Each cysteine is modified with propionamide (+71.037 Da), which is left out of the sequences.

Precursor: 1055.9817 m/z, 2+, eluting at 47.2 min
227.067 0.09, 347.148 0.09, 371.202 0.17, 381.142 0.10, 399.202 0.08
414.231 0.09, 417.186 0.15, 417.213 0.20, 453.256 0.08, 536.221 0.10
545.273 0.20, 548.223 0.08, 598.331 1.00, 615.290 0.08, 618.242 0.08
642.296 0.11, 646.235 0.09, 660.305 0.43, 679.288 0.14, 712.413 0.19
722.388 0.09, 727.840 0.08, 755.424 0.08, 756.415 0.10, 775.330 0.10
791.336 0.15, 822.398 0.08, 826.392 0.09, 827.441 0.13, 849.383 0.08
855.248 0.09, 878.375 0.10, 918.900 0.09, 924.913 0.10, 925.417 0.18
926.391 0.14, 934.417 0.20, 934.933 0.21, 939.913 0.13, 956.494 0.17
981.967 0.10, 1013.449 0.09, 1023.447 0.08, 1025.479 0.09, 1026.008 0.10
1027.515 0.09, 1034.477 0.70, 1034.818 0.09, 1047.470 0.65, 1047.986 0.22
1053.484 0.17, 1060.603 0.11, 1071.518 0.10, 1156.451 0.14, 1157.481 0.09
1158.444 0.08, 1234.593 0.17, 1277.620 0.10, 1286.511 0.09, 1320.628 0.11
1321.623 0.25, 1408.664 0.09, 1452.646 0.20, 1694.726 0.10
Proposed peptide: MLTAQDMSYDEAR[Deamidated]NLHSK [0.75]; alternatively MLTAQDMSYDEARN[Deamidated]LHSK [0.10]
Same sequence; the site is what is uncertain.
From protein: Spectrin beta chain, non-erythrocytic 1 (SPTBN1, Q01082)
Location: 1295-1312
Taxon: Homo sapiens
Neutral mass: 2109.949 Da
Interpreted peaks for the leading candidate:
| m/z | ion |
|---|---|
| 371.202 | y3 |
| 598.331 | y5 |
| 755.424 | y6 |
| 1320.628 | y11 |
| 1694.726 | y14 |
| 417.213 | b4 |
| 545.273 | b5 |
| 660.305 | b6 |
| 791.336 | b7 |
| 878.375 | b8 |
| 1156.451 | b10 |
| 1053.484 | y9-NH3 |
| 775.330 | y13-NH3^2 |
| 924.913 | y16-H2O^2 |
| 925.417 | y16-NH3^2 |
| 399.202 | b4-H2O |
| 642.296 | b6-H2O |
| 1023.447 | b9-H2O |
| 1047.470 | precursor-NH3^2 |
| 414.231 | int(LTAQ) |

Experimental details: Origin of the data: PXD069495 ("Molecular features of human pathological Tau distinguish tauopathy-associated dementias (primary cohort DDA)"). The sample was obtained from Homo sapiens. Experimental condition: material: cerebral cortex; clinical group: Alzheimer disease; extract: sarkosyl-insoluble fraction. The peptides result from digestion with trypsin. Source instrument: timsTOF Pro.